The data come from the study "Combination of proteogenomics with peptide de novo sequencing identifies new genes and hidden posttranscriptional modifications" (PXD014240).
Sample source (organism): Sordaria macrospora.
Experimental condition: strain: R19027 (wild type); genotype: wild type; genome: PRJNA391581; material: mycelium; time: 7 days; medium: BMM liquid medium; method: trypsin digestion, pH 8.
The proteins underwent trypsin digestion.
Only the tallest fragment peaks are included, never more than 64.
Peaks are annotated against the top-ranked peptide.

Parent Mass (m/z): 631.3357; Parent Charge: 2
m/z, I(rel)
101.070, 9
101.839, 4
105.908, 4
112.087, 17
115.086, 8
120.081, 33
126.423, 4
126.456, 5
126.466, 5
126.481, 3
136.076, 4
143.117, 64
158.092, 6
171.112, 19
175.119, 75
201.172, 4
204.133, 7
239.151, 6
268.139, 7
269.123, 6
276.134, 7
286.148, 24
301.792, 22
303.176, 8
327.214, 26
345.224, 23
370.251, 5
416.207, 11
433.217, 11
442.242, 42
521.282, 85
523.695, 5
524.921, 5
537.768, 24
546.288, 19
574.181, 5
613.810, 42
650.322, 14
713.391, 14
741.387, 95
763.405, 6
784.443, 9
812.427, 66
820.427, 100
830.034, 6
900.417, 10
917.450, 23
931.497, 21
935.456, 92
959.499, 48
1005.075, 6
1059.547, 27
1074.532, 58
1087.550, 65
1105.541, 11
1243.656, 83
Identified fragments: 101.070 immonium Q; 112.087 immonium R-NH3; 120.081 immonium F; 143.117 a2; 158.092 y1-NH3; 171.112 b2; 175.119 y1; 276.134 int FQ; 286.148 y2-NH3; 303.176 y2; 327.214 b3; 433.217 y3-NH3; 442.242 b4; 521.282 y4; 537.768 y9-NH3++; 546.288 y9++; 650.322 y5; 713.391 a7; 741.387 b7; 763.405 y6; 812.427 b8; 820.427 y7; 917.450 y8-H2O; 931.497 a9; 935.456 y8; 959.499 b9; 1074.532 y9-NH3; 1087.550 b10
Best hit: AVRDGLEAFQR
Confidence: 99%
Close rivals: none
Modifications: none
Calculated mass: 1260.6575 Da
Precursor mass error: -0.5 ppm
Intensity explained: 76%
Cleavages seen: 9 of 10
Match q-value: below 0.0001
Taxon: Sordaria macrospora
Precursor neutral mass: 1260.657 Da
Order not shown by the fragments: A1-V2